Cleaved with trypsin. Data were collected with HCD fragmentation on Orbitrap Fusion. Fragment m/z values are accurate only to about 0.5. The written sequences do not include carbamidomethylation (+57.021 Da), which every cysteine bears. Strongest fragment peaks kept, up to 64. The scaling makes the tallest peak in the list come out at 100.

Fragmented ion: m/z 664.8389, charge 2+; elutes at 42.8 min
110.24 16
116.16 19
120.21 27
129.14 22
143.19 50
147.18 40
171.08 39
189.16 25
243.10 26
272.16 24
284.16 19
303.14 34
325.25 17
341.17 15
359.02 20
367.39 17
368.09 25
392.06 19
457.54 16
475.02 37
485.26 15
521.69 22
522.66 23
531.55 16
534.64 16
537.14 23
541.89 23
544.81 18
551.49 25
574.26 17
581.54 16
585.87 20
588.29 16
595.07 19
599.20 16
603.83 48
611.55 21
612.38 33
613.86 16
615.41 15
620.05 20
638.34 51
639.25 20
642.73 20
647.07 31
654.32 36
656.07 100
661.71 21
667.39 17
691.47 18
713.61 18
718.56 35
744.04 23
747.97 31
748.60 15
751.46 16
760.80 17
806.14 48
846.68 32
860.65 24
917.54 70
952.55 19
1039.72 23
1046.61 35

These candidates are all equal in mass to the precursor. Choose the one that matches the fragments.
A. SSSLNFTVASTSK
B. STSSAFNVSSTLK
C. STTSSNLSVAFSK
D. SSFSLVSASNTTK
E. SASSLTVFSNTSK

C, sequence STTSSNLSVAFSK.

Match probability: 99%
Fragment annotation: imm F = 120.21 | y1-H2O+ = 129.14 | y1+ = 147.18 | b2-H2O+ = 171.08 | b2+ = 189.16 | b3-H2O+ = 272.16 | y5+ = 551.49 | y6+ = 638.34 | y6+ M+1 = 639.25 | parent-H2O++ = 656.07 | b7+ = 691.47 | y7+ = 751.46 | y9+ = 952.55 | y10+ = 1039.72